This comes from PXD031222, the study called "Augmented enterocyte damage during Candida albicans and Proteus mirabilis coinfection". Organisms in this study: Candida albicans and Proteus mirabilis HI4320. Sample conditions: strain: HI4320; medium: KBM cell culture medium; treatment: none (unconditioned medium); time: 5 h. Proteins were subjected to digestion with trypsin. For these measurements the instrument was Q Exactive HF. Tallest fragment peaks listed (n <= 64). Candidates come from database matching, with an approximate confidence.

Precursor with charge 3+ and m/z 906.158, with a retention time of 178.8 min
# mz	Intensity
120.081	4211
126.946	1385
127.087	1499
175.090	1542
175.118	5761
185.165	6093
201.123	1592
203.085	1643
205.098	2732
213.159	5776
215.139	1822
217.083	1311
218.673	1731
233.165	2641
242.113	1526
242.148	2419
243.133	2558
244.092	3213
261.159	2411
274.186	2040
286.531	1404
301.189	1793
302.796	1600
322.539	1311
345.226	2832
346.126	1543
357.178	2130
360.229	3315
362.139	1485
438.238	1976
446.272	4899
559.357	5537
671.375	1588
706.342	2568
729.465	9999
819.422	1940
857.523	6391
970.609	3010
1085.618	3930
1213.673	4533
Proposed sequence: IVFLESPGSITMEVQDLQGIITAVR
Match confidence: 0.99
Chemical formula: C121H202N30O38S | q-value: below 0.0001 | From protein: Cystathionine beta-lyase (metC, B4F2Y6) | Organism: Proteus mirabilis | Observed mass: 2715.452 Da
What each peak is: 120.081 (imm(F)) | 175.118 (y1) | 185.165 (a2) | 201.123 (int. SI) | 213.159 (b2) | 215.139 (int. IT) | 217.083 (int. ES) | 233.165 (int. FL-CO) | 242.113 (int. SPG) | 242.148 (int. LQ) | 243.133 (int. LE) | 244.092 (int. QD) | 261.159 (int. FL) | 274.186 (y2) | 345.226 (y3) | 357.178 (int. EVQ) | 360.229 (b3) | 362.139 (int. TME) | 446.272 (y4) | 559.357 (y5) | 671.375 (b6-H2O) | 729.465 (y7) | 857.523 (y8) | 970.609 (y9) | 1085.618 (y10) | 1213.673 (y11)